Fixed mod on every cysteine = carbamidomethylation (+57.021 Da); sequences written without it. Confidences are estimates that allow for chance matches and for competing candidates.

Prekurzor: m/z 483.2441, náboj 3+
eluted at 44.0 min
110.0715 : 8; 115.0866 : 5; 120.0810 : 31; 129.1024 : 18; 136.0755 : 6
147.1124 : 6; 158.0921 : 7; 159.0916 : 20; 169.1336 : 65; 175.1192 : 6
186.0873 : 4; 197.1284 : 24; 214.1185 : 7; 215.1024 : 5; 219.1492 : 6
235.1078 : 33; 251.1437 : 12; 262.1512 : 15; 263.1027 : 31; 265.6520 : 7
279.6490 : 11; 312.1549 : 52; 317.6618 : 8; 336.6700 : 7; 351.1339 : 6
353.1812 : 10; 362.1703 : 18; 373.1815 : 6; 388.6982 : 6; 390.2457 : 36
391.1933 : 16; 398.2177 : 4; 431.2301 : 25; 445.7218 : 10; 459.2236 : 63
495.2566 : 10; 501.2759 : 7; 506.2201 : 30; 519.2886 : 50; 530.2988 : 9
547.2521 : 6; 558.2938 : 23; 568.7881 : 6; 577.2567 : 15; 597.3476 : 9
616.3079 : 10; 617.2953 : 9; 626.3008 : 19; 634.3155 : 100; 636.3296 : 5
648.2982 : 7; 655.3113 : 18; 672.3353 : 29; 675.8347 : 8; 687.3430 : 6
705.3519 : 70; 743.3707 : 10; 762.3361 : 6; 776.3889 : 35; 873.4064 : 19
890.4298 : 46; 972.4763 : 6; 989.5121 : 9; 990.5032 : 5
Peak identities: 147.1124 -> y1 +K, 390.2457 -> y3 +SR, 519.2886 -> y4 +E, 634.3155 -> y5 +D, 317.6618 -> y5²⁺, 705.3519 -> y6 +A, 353.1812 -> y6²⁺, 776.3889 -> y7 +A, 388.6982 -> y7²⁺, 890.4298 -> y8 +N, 445.7218 -> y8²⁺, 495.2566 -> y9²⁺ +V, 568.7881 -> y10²⁺ +F, 626.3008 -> y11²⁺ +D, 675.8347 -> y12²⁺ +V, 197.1284 -> b2 +PV, 312.1549 -> b3 +D, 459.2236 -> b4 +F, 558.2938 -> b5 +V, 672.3353 -> b6 +N, 743.3707 -> b7 +A, 129.1024 -> y1-H2O, 501.2759 -> y4-H2O, 251.1437 -> y4-H2O²⁺, 616.3079 -> y5-H2O, 687.3430 -> y6-H2O, 873.4064 -> y8-NH3, 972.4763 -> y9-NH3, 655.3113 -> b6-NH3, 169.1336 -> a2, 431.2301 -> a4, 530.2988 -> a5, 158.0921 -> NA-CO internal, 186.0873 -> NA internal, 214.1185 -> VN internal, 215.1024 -> VD internal, 235.1078 -> DF-CO internal, 263.1027 -> DF internal, 362.1703 -> VDF internal, 373.1815 -> ESR internal, 120.0810 -> immonium F
Proposed peptide: PVDFVNAADESRK
P(correct): 99%
Chemical formula: C62H98N18O22; Theoretical neutral mass: 1446.7103 Da; Precursor error: +0.1 ppm; Share of listed intensity explained: 81%; Cleavages seen: 11 of 12

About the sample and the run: Source organism: Homo sapiens. MS/MS fragmentation: HCD.